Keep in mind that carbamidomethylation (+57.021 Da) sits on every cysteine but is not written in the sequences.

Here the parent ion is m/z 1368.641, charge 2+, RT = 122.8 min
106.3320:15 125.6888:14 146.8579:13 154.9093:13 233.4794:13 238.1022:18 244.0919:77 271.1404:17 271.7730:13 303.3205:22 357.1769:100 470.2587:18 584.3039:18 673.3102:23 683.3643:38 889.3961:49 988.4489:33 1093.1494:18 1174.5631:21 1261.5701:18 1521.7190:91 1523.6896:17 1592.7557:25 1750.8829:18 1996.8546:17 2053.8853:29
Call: NEIINVGMDSAAPYSSVVTDYDFTK, 0.99
Elemental formula: C120H182N28O43S | Calculated mass: 2735.2636 Da | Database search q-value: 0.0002 | Order taken from the database: N1-E2, M8-A11, P13-Y14, S16-V17, T19-D20, Y21-K25
Peak identities: 673.3102 is y5, 889.3961 is y7, 988.4489 is y8, 1174.5631 is y10, 1261.5701 is y11, 1521.7190 is y13, 1592.7557 is y14, 1996.8546 is y18, 2053.8853 is y19, 244.0919 is b2, 357.1769 is b3, 470.2587 is b4, 584.3039 is b5, 683.3643 is b6, 271.1404 is int. NVG

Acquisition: Proteolysis: trypsin. Fragmentation type: HCD.